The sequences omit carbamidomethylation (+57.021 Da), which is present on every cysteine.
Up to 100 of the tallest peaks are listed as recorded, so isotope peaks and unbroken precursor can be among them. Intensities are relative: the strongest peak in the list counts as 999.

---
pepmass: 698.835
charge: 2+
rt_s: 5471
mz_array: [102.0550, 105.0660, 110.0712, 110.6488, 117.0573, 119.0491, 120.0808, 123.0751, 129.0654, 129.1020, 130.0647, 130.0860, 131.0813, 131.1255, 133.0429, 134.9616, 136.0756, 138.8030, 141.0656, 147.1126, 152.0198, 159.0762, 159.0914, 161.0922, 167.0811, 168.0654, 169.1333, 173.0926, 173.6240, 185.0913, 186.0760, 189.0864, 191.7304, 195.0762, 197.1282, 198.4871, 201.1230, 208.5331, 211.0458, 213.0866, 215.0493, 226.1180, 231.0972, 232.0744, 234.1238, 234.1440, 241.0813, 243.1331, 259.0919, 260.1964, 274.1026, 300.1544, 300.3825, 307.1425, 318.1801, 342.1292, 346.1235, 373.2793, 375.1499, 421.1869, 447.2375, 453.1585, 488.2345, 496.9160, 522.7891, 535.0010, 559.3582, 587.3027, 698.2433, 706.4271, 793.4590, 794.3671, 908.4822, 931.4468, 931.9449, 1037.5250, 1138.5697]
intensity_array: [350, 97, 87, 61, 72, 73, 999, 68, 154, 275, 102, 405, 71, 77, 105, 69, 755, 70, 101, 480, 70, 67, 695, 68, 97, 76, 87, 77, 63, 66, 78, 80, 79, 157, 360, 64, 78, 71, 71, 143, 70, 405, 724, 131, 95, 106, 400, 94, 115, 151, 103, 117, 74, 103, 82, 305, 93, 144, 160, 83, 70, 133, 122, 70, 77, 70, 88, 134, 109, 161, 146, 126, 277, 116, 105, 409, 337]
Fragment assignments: [(102.0550, "a1"), (120.0808, "F immonium"), (129.1020, "y1-H2O"), (130.0860, "y1-NH3"), (147.1126, "y1"), (159.0914, "W immonium"), (231.0972, "a2"), (241.0813, "b2-H2O"), (259.0919, "b2"), (260.1964, "y2"), (342.1292, "b3-H2O"), (346.1235, "int TED"), (373.2793, "y3"), (421.1869, "int SFW"), (447.2375, "int FWL"), (559.3582, "y4"), (706.4271, "y5"), (793.4590, "y6"), (908.4822, "y7"), (1037.5250, "y8"), (1138.5697, "y9")]
Top hit: EETEDSFWLIK
Conf.: high, 99%
Modifications: none
Elemental formula: C64H93N13O22
Calculated mass: 1395.6558 Da
Backbone bonds with an ion: 9 of 10
Taxon: Brugia malayi

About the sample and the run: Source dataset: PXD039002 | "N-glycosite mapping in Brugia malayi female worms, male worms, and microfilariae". The sample under study is from Brugia malayi. The sample: material: whole worms; time: adult female; treatment: PNGase F deglycosylation in 18O water; extract: total tryptic peptides (no enrichment). The peptides come from proteins digested with trypsin. These are HCD spectra acquired on Q Exactive.